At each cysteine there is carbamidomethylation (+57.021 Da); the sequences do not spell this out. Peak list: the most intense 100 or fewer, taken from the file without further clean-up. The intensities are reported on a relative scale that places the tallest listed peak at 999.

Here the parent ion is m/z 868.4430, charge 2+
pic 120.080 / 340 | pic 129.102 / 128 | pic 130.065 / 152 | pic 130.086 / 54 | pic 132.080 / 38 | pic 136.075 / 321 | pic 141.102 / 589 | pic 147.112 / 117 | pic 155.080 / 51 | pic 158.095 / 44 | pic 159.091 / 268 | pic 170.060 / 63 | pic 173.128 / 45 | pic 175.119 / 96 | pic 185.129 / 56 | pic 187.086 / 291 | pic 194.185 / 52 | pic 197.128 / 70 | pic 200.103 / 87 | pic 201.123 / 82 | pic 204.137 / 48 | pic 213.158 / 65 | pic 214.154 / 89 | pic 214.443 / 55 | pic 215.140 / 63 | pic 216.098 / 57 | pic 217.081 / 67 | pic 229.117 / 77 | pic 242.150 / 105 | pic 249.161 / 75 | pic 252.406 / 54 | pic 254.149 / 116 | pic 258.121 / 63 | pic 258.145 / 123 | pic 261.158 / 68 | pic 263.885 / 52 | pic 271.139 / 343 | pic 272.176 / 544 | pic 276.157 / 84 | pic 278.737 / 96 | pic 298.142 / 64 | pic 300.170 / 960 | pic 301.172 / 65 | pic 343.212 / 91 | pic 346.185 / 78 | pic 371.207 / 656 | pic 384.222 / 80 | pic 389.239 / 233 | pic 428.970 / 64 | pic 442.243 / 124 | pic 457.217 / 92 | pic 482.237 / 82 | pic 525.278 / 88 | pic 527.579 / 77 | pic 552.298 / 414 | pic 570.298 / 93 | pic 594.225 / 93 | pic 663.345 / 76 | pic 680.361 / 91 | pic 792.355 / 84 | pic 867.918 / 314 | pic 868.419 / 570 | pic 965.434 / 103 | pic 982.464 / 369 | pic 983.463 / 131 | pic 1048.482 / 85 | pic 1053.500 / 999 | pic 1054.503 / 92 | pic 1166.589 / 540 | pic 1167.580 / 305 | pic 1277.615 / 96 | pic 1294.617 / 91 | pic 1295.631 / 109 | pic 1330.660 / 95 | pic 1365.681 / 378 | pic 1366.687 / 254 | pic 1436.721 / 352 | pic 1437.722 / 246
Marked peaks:
* 147.112 = y1 +K
* 276.157 = y2 +E
* 389.239 = y3 +L
* 552.298 = y4 +Y
* 680.361 = y5 +Q
* 982.464 = y8 +NGM
* 1053.500 = y9 +A
* 1166.589 = y10 +I
* 1365.681 = y12 +AQ
* 1436.721 = y13 +A
* 300.170 = b2 +LW
* 371.207 = b3 +A
* 442.243 = b4 +A
* 570.298 = b5 +Q
* 129.102 = y1-H2O
* 130.086 = y1-NH3
* 258.145 = y2-H2O
* 965.434 = y8-NH3
* 1277.615 = y11-NH3
* 272.176 = a2
* 343.212 = a3
* 185.129 = internal IA
* 200.103 = internal AQ
* 214.154 = internal QI-CO
* 242.150 = internal QI
* 258.121 = internal WA
* 271.139 = internal AAQ
* 384.222 = internal AAQI
* 457.217 = internal WAAQ
* 136.075 = immonium Y
* 159.091 = immonium W
* 301.172 = b2 iso1
* 983.463 = y8 iso1
* 1054.503 = y9 iso1
* 1366.687 = y12 iso1
* 1437.722 = y13 iso1
Candidate: LWAAQIANGMQYLEK (very high, 99%)
Chemical formula: C79H122N20O22S | Calculated mass: 1734.8763 Da | Precursor mass error: -2.8 ppm | Backbone bonds with an ion: 11 of 14 | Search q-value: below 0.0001

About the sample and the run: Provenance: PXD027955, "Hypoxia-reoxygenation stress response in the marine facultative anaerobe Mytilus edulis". Sampled organism(s): Mytilus edulis. Sample details: material: digestive gland mitochondria; extract: phosphoprotein enrichment; treatment: hypoxia-reoxygenation (10 min anoxia, 15 min reoxygenation). The digestion used trypsin. Acquisition was done on Q Exactive.